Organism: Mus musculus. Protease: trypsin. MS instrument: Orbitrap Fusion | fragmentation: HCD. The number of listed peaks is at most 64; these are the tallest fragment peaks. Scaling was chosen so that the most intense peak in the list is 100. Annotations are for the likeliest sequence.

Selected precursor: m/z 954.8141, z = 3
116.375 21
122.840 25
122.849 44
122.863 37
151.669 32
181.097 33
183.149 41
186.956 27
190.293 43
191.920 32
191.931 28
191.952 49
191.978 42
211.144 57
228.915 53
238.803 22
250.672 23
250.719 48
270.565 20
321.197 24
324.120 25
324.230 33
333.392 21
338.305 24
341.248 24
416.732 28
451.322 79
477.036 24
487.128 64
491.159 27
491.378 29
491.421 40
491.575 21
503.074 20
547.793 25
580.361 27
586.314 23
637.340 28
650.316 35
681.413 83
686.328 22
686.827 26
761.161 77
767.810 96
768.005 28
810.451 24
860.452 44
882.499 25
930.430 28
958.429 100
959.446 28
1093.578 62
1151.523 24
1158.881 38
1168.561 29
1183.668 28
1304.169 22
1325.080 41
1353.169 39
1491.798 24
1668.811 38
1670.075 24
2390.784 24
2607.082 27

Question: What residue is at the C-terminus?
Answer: Lysine, i.e. K.

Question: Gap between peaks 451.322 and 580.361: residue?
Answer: A residue mass of 129.043, that of glutamate (E), matches the observed gap of 129.039.

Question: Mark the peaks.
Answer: 451.32 -> y1; 580.36 -> y2; 681.41 -> y3; 810.45 -> y4; 1093.58 -> y7; 686.33 -> y9++; 958.43 -> b5; 1168.56 -> b7; 1491.80 -> b10; 637.34 -> y9-H3PO4++; 650.32 -> b3-H3PO4; 860.45 -> b5-H3PO4; 1183.67 -> b8-H3PO4; 930.43 -> a5; 324.23 -> internal-IPI; 491.16 -> internal-PT(+79.97)PD; 686.83 -> y9++ isotope

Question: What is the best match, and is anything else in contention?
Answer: (+304.21)-M(+15.99)ES(+79.97)PIPILPLPT(+79.97)PDAETEK(+304.21)
Probability correct: 0.99

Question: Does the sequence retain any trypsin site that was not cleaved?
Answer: None were missed.

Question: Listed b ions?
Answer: b5, b7 and b10.

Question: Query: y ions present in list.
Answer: y1, y2, y3, y4, y7 and y9.